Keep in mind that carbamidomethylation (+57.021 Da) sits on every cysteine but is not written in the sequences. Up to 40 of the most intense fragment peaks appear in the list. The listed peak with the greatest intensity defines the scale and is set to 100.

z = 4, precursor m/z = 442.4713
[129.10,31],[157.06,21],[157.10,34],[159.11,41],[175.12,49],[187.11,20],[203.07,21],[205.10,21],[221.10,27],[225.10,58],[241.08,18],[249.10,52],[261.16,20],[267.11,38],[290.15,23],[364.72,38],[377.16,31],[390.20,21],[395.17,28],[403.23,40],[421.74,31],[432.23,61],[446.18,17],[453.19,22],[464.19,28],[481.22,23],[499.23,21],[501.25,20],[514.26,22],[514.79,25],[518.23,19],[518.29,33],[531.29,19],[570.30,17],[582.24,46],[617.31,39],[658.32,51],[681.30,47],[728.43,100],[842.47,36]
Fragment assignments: 261.16 (y2), 390.20 (y3), 518.29 (y4), 728.43 (y6), 364.72 (y6^2), 842.47 (y7), 421.74 (y7^2), 514.79 (y9^2), 267.11 (b2), 395.17 (b3), 129.10 (y1-H2O), 570.30 (y10-H2O^2), 249.10 (b2-H2O), 377.16 (b3-H2O), 464.19 (b4-H2O), 481.22 (internal HQSQ)
Shortlist:
* EHQSQESVNPIKENK (99%)
Explained intensity: 42%; Bond coverage: 8 of 14; From protein: Uncharacterized protein (PBR_1685, D8DVS7); Protein positions: 88-102; Measured neutral mass: 1765.856 Da; Residues the ladder does not order: E1-H2, S4-E6, S7-V8, P10-I11, N14-K15

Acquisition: Species: Segatella baroniae B14. Conditions of this sample: strain: B14; material: cells; medium: M2-B. The peptides come from proteins digested with trypsin. Instrument = Q Exactive HF; fragmentation = HCD.